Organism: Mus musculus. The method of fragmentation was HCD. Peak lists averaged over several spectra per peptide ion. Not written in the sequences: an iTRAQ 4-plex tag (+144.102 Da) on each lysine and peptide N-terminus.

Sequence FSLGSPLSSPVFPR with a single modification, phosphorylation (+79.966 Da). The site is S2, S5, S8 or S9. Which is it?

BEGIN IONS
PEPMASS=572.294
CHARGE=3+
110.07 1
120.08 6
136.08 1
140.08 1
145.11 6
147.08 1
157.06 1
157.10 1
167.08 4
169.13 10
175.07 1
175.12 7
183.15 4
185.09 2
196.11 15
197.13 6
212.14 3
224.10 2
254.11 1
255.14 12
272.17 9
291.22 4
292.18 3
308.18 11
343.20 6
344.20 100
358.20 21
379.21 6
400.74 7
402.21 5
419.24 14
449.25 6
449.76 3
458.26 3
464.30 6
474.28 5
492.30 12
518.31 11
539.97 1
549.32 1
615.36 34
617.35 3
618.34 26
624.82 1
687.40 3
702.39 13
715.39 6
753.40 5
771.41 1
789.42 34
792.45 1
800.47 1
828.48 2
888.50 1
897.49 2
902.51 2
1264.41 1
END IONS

It is on S5, making the peptide FSLGS[Phospho]PLSSPVFPR. Ion evidence (b2 at 379.21, b3 at 492.30 and b4 at 549.32) fits S5, not S2. A modification at S5 accounts for y7 at 789.42 and y8 at 902.51, whereas one at S8 does not. Localization to S5 is in line with y6 at 702.39, y7 at 789.42 and y8 at 902.51; localization to S9 is not.

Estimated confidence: confident
Peak identities:
120.08: immonium F
145.11: cleaved tag
147.08: internal SS-CO
157.06: internal SS-H2O
157.10: internal SP-CO
167.08: internal SP-H2O
169.13: internal PV-CO
175.07: internal SS
175.12: y1
185.09: internal SP
197.13: internal PV
255.14: y2-NH3
272.17: y2
292.18: b1
308.18: y5 2+
344.20: internal PVF
379.21: b2
402.21: y3-NH3
419.24: y3
464.30: a3
474.28: b3-H2O
492.30: b3
518.31: y4
549.32: b4
615.36: y5
618.34: b5-H3PO4
702.39: y6
715.39: b6-H3PO4
771.41: y7-H2O
789.42: y7
828.48: b7-H3PO4
902.51: y8